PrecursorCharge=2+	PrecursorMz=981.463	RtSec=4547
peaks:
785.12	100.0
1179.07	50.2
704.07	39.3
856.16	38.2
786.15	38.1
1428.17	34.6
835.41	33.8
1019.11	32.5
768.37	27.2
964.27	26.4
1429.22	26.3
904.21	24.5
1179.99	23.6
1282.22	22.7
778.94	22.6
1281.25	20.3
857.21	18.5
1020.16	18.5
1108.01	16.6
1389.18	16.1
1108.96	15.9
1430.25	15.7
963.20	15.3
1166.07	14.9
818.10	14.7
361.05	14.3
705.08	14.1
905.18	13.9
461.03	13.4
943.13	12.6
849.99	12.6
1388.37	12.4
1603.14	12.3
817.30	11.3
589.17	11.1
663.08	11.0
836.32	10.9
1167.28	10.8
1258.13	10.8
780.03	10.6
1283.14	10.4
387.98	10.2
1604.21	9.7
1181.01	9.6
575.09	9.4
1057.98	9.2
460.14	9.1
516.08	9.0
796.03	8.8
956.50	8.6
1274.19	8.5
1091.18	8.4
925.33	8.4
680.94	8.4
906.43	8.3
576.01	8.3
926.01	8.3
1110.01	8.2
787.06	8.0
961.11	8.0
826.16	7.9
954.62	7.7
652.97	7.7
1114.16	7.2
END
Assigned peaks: [(461.03, "y4"), (589.17, "y5 +Q"), (704.07, "y6 +D"), (817.30, "y7 +L"), (904.21, "y8 +S"), (1019.11, "y9 +D"), (1166.07, "y10 +F"), (1281.25, "y11 +D"), (1428.17, "y12 +F"), (835.41, "y14^2 +LQ"), (680.94, "b5"), (796.03, "b6 +D"), (943.13, "b7 +F"), (1057.98, "b8 +D"), (1258.13, "b10 +SL"), (826.16, "y14-H2O^2"), (387.98, "b3-H2O"), (516.08, "b4-H2O"), (663.08, "b5-H2O"), (778.94, "b6-NH3"), (926.01, "b7-NH3"), (652.97, "a5"), (705.08, "y6 iso1"), (780.03, "b6-NH3 iso1"), (905.18, "y8 iso1"), (1020.16, "y9 iso1"), (1429.22, "y12 iso1")]
Putative peptide: EYLQFDFDSLDQNLSK
Confidence: secure
Molecular formula: C88H128N20O31
Theoretical neutral mass: 1960.9054 Da
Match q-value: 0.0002
Stretches of unproven order: E1-Y2, L3-Q4, N13-K16

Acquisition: Protease: trypsin. These are CID spectra. Fragment tolerance: 0.5 m/z.